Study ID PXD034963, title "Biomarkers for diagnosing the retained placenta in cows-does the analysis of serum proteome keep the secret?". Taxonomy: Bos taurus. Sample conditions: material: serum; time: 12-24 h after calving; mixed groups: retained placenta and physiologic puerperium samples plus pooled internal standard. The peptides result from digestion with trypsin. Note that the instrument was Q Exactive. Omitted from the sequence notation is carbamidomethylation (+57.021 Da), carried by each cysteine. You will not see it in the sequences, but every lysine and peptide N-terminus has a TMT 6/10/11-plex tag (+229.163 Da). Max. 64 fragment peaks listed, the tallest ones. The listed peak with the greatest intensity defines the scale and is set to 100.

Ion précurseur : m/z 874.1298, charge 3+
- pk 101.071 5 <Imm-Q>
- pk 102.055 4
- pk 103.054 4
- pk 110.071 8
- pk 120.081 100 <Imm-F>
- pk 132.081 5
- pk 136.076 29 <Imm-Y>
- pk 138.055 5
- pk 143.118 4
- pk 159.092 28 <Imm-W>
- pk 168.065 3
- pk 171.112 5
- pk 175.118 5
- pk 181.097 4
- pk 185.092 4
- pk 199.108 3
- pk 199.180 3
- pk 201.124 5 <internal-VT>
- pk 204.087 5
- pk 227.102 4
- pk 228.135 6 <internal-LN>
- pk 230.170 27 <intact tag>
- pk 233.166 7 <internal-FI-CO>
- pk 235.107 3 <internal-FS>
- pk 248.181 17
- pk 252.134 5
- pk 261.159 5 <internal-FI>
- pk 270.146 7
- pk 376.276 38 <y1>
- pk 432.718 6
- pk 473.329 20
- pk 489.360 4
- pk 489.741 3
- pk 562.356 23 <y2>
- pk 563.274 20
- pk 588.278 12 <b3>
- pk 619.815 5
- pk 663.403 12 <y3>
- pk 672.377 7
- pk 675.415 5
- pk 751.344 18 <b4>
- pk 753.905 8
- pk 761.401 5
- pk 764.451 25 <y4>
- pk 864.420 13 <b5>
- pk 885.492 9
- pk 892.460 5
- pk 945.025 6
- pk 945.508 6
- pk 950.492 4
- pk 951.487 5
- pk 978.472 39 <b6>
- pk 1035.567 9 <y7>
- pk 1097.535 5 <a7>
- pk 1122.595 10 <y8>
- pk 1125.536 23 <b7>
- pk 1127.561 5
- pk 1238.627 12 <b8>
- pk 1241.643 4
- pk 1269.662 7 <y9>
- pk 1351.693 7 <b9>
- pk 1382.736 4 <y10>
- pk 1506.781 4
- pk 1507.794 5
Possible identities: {"QDDYLNFILFSGDVTTWK": "99%"}
Mods: only the fixed ones | Calculated monoisotopic mass: 2619.3626 Da | Error: +1.9 ppm | Share of listed intensity explained: 67% | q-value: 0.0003 | Protein's organism: Bos taurus | Residues the ladder does not order: Q1-D3, G12-V14